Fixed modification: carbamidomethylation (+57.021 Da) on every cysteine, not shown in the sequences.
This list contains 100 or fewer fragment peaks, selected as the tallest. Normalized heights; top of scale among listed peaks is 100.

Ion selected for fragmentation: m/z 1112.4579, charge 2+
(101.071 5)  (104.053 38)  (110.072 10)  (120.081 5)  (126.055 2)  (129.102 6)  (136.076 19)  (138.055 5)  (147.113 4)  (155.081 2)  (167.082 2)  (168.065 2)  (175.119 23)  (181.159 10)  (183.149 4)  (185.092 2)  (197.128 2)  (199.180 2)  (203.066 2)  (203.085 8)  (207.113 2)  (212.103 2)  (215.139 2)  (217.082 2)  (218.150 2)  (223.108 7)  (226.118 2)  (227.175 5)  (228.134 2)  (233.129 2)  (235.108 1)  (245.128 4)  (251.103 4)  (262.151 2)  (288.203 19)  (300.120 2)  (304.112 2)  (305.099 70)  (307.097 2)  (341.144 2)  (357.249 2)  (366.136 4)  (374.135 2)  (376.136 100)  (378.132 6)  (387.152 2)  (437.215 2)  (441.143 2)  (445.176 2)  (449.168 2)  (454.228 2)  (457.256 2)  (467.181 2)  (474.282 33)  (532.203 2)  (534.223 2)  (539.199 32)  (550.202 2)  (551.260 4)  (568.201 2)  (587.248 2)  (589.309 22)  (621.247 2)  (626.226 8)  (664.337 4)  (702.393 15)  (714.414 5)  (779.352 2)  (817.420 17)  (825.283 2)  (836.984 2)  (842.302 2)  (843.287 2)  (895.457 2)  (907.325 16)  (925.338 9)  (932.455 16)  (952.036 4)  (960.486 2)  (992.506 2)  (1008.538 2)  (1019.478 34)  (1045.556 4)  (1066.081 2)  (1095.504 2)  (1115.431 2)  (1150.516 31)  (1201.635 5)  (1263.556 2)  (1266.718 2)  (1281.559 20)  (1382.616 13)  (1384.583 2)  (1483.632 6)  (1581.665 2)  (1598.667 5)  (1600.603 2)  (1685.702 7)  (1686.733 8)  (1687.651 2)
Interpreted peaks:
y1: 175.119
y2: 288.203
y3: 474.282
y4: 589.309
y5: 702.393
y6: 817.420
y7: 932.455
y8: 1019.478
y9: 1150.516
y10: 1281.559
y11: 1382.616
y13: 1598.667
y14: 1685.702
b2: 305.099
b3: 376.136
b4: 539.199
b5: 626.226
b7: 842.302
y3-NH3: 457.256
y10-H2O: 1263.556
y13-NH3: 1581.665
b8-H2O: 925.338
SD internal: 203.066
MA internal: 203.085
AY-CO internal: 207.113
DT internal: 217.082
YS-CO internal: 223.108
AY internal: 235.108
YS internal: 251.103
SDT internal: 304.112
DTTM internal: 449.168
M immonium: 104.053
Y immonium: 136.076
First choice: (+42.01)-MMAYSDTTMMSDDIDWLR - 99%
Modifications: acetylation on the N-terminus; Chemical formula: C93H142N22O33S4; Calculated mass: 2222.8992 Da; Precursor error: +0.9 ppm; Share of listed intensity explained: 73%; Bonds covered: 15 of 17; Measured neutral mass: 2222.901 Da; Residues whose order the peaks leave open: M1-M2, D6-T7

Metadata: Origin (species): Homo sapiens. The proteins underwent trypsin digestion. Fragmentation was done with HCD.